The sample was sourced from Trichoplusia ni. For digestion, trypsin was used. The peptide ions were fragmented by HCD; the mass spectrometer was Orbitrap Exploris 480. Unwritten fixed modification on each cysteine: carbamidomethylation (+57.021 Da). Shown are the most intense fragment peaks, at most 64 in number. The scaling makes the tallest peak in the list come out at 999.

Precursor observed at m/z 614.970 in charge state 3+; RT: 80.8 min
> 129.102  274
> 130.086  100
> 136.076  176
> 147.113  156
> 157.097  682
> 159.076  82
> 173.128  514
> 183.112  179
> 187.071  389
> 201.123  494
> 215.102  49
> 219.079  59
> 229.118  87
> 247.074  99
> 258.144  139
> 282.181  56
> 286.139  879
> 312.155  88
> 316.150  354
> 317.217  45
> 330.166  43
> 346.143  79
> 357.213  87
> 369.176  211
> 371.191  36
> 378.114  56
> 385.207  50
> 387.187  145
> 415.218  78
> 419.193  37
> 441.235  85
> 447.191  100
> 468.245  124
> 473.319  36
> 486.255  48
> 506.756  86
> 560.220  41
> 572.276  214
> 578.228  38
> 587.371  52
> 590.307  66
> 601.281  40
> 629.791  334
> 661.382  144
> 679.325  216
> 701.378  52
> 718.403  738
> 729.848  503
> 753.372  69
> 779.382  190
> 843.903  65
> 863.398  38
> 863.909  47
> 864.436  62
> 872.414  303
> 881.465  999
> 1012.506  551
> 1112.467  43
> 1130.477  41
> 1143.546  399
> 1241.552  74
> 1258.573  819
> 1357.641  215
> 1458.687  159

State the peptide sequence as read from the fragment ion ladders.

The 3+ precursor at m/z 614.970 corresponds to a neutral mass of 1841.888 Da.

With water plus a proton (19.018) as the starting point, the y ladder from the C-terminus reads:
y1 147.113: +128.095 = K
y3 317.217: +170.104 = a gap that could be A + V, or G + L/I
y4 473.319: +156.102 = R
y6 661.382: +188.063 = a gap that could be G + M, or S + T
y7 718.403: +57.021 = G
y8 881.465: +163.062 = Y
y9 1012.506: +131.041 = M
y10 1143.546: +131.040 = M
y11 1258.573: +115.027 = D
y12 1357.641: +99.068 = V
y13 1458.687: +101.046 = T
How far from the last y ion to MH+? 384.21 = a stretch that the mass alone does not identify

b series read N-terminus first; origin at a proton (1.007):
b? 157.097: +156.090 = a gap that could be R, or G + V
b? 286.139: +129.042 = E
b? 385.207: +99.068 = V
b? 486.255: +101.048 = T

Partial sequence: [gap 156.090]EVTVDMMYG[gap 188.063]R[gap 170.104]K.

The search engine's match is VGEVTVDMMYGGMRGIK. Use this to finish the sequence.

156.090: VG, 156.090 by calculation
188.063: GM, 188.062 by calculation
170.104: GI, 170.106 by calculation
Total: 1841.884 Da calculated, 1841.888 Da from the precursor.

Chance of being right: 0.99
Ions assigned: y8 (881.465); b3 (286.139); y11 (1258.573); y7 (718.403); b2 (157.097); y9 (1012.506); int VT-CO (173.128); y13++ (729.848); int VT (201.123); y10 (1143.546); int GE (187.071); int TVD (316.150); y11++ (629.791); y16++ (872.414); a2 (129.102); y12++ (679.325); y12 (1357.641); y10++ (572.276); y14++ (779.382); int VT-H2O (183.112); Y immonium (136.076); y13 (1458.687); y1 (147.113); int GEVT (387.187); y6 (661.382); a3 (258.144); b5-H2O (468.245); int TVDM (447.191); y1-NH3 (130.086); int DM (247.074); int EVT-H2O (312.155); int EV (229.118); a4 (357.213); y9++ (506.756); y8++ (441.235); int GE-CO (159.076); int VDM (346.143); int VTVD (415.218); y11-NH3 (1241.552); y15++ (843.903); y8-NH3 (864.436); int DM-CO (219.079); int DMM (378.114); y7-NH3 (701.378); b4 (385.207); int VD (215.102); b5 (486.255); y16-NH3++ (863.909); y3 (317.217); int EVT (330.166); y4 (473.319)